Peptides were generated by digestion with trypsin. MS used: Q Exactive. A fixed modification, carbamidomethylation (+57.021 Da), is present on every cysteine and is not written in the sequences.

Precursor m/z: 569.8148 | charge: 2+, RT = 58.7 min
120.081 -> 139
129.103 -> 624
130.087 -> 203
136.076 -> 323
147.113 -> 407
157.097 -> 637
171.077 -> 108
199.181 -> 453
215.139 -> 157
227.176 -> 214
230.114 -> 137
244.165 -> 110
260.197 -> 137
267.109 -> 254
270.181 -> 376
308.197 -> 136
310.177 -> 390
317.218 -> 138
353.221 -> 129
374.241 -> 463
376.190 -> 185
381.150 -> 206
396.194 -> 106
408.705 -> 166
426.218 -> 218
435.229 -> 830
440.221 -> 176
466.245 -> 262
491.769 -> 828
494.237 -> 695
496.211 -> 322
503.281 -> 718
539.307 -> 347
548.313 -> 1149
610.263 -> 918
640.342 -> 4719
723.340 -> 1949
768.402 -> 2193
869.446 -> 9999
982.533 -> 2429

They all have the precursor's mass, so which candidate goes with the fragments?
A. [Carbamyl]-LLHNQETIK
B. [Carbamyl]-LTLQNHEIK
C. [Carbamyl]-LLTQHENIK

It's C: [Carbamyl]-LLTQHENIK. Matching the b and y ions to the spectrum gives 9 for A, 8 for B and 13 for C.

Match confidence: 85%
Ion assignments:
| m/z | ion |
|---|---|
| 147.11 | y1 |
| 260.20 | y2 |
| 374.24 | y3 |
| 503.28 | y4 |
| 640.34 | y5 |
| 768.40 | y6 |
| 869.45 | y7 |
| 435.23 | y7^2 |
| 982.53 | y8 |
| 491.77 | y8^2 |
| 157.10 | b1 |
| 270.18 | b2 |
| 440.22 | b7^2 |
| 130.09 | y1-NH3 |
| 376.19 | y6-NH3^2 |
| 426.22 | y7-H2O^2 |
| 353.22 | b3-H2O |
| 129.10 | a1 |
| 215.14 | LT internal |
| 230.11 | TQ internal |
| 267.11 | HE internal |
| 381.15 | HEN internal |
| 494.24 | HENI internal |